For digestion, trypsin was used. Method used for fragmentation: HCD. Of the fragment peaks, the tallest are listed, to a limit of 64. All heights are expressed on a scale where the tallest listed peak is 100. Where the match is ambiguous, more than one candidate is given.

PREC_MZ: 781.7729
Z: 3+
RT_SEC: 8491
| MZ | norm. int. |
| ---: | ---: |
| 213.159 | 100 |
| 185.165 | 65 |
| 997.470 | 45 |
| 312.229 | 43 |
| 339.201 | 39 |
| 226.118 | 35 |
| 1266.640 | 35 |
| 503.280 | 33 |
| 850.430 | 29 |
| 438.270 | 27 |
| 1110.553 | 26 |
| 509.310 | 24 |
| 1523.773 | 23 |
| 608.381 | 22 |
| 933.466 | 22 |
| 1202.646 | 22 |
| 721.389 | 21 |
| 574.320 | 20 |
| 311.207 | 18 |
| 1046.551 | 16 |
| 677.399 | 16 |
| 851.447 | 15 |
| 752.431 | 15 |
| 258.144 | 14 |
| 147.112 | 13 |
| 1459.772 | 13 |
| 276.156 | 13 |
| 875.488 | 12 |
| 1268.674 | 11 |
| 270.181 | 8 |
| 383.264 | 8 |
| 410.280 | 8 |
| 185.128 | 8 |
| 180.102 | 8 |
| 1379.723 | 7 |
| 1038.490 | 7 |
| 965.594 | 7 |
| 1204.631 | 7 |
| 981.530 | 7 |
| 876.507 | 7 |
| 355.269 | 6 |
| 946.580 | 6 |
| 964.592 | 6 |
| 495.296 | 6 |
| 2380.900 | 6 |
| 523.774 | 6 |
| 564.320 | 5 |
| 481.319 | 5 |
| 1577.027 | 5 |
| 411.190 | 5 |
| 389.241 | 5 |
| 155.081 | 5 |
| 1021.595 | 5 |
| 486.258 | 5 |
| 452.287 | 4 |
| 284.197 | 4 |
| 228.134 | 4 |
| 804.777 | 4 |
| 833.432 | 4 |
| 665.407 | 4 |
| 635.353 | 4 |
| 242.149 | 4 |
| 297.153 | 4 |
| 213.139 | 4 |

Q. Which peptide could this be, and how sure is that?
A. IVVAPGALVGSIGVIM(+15.99)EFANLEK
Estimated probability: 98%

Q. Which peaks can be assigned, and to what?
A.
b2: 213.159
a2: 185.165
y8: 997.470
b3: 312.229
int PGAL: 339.201
int APG: 226.118
y11: 1266.640
y4: 503.280
y7: 850.430
int PGALV: 438.270
y9: 1110.553
y14: 1523.773
b7: 608.381
y8-CH4SO: 933.466
y11-CH4SO: 1202.646
y6: 721.389
y5: 574.320
y9-CH4SO: 1046.551
y2-H2O: 258.144
y1: 147.112
y14-CH4SO: 1459.772
y2: 276.156
int VVA: 270.181
b4: 383.264
int AL: 185.128
y12: 1379.723
b11 M+1: 965.594
a4: 355.269
b11-H2O: 946.580
b11: 964.592
int PGALVG: 495.296
y3: 389.241
int PG: 155.081
y4-NH3: 486.258
int ALV: 284.197
int NL: 228.134
int GAL: 242.149
int APGA: 297.153

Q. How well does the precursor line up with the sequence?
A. We calculate m/z 781.7713, so the error is +2.1 ppm.

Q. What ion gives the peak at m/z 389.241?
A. m/z 389.241 represents y3, namely the last 3 residues (LEK), charge 1+.